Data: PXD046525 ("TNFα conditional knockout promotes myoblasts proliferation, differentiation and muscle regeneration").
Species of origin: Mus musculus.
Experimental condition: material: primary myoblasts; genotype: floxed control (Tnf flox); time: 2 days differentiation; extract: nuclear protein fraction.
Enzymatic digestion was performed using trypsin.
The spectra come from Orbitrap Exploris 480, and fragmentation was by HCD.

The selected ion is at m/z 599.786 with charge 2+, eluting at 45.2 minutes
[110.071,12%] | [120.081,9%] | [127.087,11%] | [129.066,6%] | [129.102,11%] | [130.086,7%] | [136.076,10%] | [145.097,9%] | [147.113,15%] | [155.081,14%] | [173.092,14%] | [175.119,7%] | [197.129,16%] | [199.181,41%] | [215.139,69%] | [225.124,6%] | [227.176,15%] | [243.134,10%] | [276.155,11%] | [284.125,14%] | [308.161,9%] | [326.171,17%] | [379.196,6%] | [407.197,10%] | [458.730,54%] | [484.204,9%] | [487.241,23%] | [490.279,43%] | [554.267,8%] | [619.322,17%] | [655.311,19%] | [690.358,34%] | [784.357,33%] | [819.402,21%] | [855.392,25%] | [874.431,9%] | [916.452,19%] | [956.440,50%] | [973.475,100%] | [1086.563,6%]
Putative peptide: EITAETFMEK - 0.99
Modifications: none | Formula: C52H83N11O19S | Monoisotopic mass: 1197.5587 Da | Intensity explained: 37% | Bonds covered: 8 of 9 | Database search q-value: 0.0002 | Species: Mus musculus | Precursor neutral mass: 1197.557 Da
Peak identities: immonium F 120.081; y1-18 129.102; y1-17 130.086; y1 147.113; a2 215.139; b2-18 225.124; b2 243.134; y2 276.155; b3-18 326.171; y3 407.197; y4 554.267; y5 655.311; y6 784.357; y7 855.392; y8 956.440
Apparently also in the isolation window: ILGPEAEPAFR (2+), giving y1 175.119; b2 227.176; y4 490.279; y5 619.322; y6 690.358; y7 819.402; y8 916.452; y9 973.475; y10 1086.563